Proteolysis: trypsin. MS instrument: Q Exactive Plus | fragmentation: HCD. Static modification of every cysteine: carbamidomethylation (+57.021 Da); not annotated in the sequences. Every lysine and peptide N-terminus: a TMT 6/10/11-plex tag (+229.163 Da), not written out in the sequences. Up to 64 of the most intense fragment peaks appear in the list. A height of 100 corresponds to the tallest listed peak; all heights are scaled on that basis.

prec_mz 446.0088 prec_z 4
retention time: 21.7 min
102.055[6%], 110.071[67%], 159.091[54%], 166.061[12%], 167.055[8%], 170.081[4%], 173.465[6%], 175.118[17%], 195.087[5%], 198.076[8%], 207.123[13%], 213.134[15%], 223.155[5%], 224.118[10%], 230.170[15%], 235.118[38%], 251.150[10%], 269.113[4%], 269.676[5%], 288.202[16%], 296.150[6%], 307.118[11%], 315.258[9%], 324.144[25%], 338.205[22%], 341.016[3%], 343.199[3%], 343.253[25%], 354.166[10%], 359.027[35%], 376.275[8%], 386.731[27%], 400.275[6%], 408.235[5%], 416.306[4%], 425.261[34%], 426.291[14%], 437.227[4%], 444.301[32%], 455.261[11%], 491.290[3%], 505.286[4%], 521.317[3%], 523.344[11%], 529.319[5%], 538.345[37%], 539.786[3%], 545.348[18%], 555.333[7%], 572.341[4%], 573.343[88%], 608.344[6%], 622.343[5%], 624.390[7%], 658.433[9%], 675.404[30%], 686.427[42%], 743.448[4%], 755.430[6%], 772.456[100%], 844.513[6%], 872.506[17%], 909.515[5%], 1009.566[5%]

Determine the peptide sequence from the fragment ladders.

The precursor has m/z 446.0088 and charge 4+, which gives a neutral mass of 1780.006 Da.

With water plus a proton (19.018) as the starting point, the y ladder from the C-terminus reads:
y1 175.118: +156.100 = R
y2 288.202: +113.084 = L/I
y3 425.261: +137.059 = H
y4 538.345: +113.084 = L/I
y5 675.404: +137.059 = H
y6 772.456: +97.052 = P
y7 909.515: +137.059 = H
Intact peptide (MH+) less the final y ion: 871.50 = a gap that this step does not resolve

In the b series, reading runs from the N-terminus and begins at a proton (1.007):
b1 343.253: +342.246 = L/I with the terminal +229.16
b2 444.301: +101.048 = T
b3 573.343: +129.042 = E
b4 686.427: +113.084 = L/I
b5 872.506: +186.079 = W
b6 1009.566: +137.060 = H

So the match is LTELWHPHLHLR, and its mass works out to 1780.010 Da. The mass differences alone cannot distinguish L from I.

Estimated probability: 0.99
Peak identities:
- 175.118: y1
- 288.202: y2
- 425.261: y3
- 213.134: y3++
- 538.345: y4
- 269.676: y4++
- 675.404: y5
- 338.205: y5++
- 772.456: y6
- 386.731: y6++
- 909.515: y7
- 455.261: y7++
- 343.253: b1
- 444.301: b2
- 573.343: b3
- 686.427: b4
- 872.506: b5
- 1009.566: b6
- 505.286: b6++
- 622.343: b8++
- 408.235: y3-NH3
- 521.317: y4-NH3
- 755.430: y6-NH3
- 539.786: y8-NH3++
- 426.291: b2-H2O
- 555.333: b3-H2O
- 315.258: a1
- 416.306: a2
- 545.348: a3
- 658.433: a4
- 844.513: a5
- 207.123: HP-CO internal
- 223.155: HL-CO internal
- 235.118: HP internal
- 251.150: HL internal
- 296.150: WH-CO internal
- 324.144: WH internal
- 437.227: LWH internal
- 102.055: imm E
- 110.071: imm H
- 159.091: imm W
- 230.170: tag ion